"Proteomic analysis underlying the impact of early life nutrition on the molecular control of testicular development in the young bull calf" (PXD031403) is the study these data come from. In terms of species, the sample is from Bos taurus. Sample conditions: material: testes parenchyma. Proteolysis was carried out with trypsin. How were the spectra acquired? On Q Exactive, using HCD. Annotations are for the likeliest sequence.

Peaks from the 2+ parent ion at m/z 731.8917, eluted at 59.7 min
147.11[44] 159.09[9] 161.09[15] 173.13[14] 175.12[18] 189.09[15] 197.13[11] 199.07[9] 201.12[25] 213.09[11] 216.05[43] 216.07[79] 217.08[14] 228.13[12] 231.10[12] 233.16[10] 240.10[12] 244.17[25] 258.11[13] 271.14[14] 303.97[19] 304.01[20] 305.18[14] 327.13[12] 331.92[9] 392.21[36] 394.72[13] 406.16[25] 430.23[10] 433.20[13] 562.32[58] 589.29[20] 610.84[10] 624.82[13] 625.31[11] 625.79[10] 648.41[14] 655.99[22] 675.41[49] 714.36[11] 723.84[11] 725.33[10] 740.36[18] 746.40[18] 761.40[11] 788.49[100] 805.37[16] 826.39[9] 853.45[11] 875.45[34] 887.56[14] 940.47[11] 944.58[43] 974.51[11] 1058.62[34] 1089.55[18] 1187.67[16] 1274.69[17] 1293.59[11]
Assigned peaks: 147.11 y1+, 161.09 a2+, 189.09 b2+, 199.07 internal SE-H2O, 201.12 y2-NH3+, 217.08 internal SE, 258.11 b3-H2O+, 271.14 internal NGV, 305.18 y3+, 392.21 y4+, 562.32 y6+, 675.41 y7+, 788.49 y8+, 887.56 y9+, 940.47 b10-H2O+, 944.58 y10+, 1058.62 y11+, 1187.67 y12+, 1274.69 y13+
Peptide: TSSENGVLLGISSAK
P(correct): 99%
Modified residues: none
Monoisotopic mass: 1461.7675 Da
Error: +0.9 ppm
Matched intensity: 45%
Species: Bos taurus
Neutral mass: 1461.769 Da
Stretches of unproven order: T1-S2, G10-I11, S13-A14